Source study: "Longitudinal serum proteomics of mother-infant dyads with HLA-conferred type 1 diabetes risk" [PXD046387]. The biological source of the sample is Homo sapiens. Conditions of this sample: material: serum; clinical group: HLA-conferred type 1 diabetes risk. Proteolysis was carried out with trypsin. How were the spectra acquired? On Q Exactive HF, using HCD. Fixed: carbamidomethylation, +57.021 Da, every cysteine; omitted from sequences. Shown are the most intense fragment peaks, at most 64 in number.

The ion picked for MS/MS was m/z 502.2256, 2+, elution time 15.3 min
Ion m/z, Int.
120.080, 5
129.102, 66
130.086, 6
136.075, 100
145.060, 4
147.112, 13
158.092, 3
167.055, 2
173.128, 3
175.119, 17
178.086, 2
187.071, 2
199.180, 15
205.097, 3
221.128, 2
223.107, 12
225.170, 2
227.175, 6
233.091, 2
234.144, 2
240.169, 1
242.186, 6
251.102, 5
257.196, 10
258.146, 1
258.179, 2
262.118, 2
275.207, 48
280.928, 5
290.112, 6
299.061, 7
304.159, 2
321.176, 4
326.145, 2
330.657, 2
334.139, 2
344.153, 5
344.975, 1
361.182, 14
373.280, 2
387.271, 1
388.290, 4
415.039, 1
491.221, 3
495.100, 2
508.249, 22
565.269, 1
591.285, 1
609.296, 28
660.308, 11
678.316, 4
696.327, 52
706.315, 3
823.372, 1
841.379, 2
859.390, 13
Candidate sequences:
  GSYSTFGER [0.99]
PTMs: none
Molecular formula: C43H62N12O16
Monoisotopic mass: 1002.4407 Da
Share of listed intensity explained: 57%
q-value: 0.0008
Peptide ends: one end was not made by the enzyme
Order not fixed by the main ion series: G1-S2
Annotated peaks: 175.119 [y1] | 304.159 [y2] | 361.182 [y3] | 508.249 [y4] | 609.296 [y5] | 696.327 [y6] | 859.390 [y7] | 145.060 [b2] | 158.092 [y1-NH3] | 344.153 [y3-NH3] | 491.221 [y4-NH3] | 591.285 [y5-H2O] | 678.316 [y6-H2O] | 841.379 [y7-H2O] | 290.112 [b3-H2O] | 187.071 [internal GE] | 205.097 [internal FG] | 223.107 [internal SY-CO] | 233.091 [internal SY-H2O] | 251.102 [internal SY] | 334.139 [internal FGE] | 120.080 [Imm-F] | 136.075 [Imm-Y]